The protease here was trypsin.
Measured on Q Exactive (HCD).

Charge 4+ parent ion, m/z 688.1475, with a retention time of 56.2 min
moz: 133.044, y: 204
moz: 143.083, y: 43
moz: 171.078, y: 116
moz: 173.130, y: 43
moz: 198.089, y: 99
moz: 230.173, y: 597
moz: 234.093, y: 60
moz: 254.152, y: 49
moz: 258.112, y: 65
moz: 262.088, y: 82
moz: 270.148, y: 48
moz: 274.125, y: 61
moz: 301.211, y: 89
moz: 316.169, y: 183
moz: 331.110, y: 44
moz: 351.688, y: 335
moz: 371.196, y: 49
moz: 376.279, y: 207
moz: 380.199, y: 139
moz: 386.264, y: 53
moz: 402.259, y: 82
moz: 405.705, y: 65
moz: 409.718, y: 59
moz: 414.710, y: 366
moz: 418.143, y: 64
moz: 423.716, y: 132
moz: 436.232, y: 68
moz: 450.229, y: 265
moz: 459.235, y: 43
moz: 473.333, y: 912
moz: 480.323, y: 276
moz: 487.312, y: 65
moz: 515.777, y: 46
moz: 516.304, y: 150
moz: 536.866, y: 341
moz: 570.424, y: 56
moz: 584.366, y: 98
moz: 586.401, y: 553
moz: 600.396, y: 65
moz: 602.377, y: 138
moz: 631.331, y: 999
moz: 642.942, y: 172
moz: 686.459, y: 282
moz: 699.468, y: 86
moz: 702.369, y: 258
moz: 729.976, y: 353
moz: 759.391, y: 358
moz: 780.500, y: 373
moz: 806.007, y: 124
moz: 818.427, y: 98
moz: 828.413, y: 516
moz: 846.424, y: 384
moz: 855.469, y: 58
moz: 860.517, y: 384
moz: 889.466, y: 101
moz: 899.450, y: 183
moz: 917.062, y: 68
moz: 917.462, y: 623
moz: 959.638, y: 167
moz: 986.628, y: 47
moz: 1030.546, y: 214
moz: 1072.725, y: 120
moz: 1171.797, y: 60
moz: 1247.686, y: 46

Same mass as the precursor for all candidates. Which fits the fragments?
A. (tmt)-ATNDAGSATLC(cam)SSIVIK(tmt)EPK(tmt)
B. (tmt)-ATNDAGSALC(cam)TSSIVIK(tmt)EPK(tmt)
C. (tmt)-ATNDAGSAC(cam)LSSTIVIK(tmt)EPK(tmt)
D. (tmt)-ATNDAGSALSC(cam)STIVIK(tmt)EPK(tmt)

(tmt)-ATNDAGSALC(cam)TSSIVIK(tmt)EPK(tmt), candidate B. The number of matched b and y ions is 21 for A, 24 for B, 20 for C and 21 for D.

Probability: 99%
Identified fragments: imm. C(cam) = 133.044, cleaved tag = 230.173, internal C(cam)T-CO = 234.093, internal C(cam)T = 262.088, internal LC(cam) = 274.125, b1 = 301.211, y1 = 376.279, b2 = 402.259, y2 = 473.333, y4 2+ = 480.323, internal K(tmt)E = 487.312, b3 = 516.304, y5 2+ = 536.866, internal VIK(tmt) = 570.424, y3-H2O = 584.366, y6 2+ = 586.401, internal IK(tmt)E = 600.396, y3 = 602.377, b4 = 631.331, y7 2+ = 642.942, y8 2+ = 686.459, internal VIK(tmt)E = 699.468, b5 = 702.369, y9 2+ = 729.976, b6 = 759.391, y10 2+ = 780.500, a7 = 818.427, b7-H2O = 828.413, b7 = 846.424, y11 2+ = 860.517, a8 = 889.466, b8-H2O = 899.450, y12 2+ = 917.062, b8 = 917.462, y4 = 959.638, b9 = 1030.546, y5 = 1072.725, y6 = 1171.797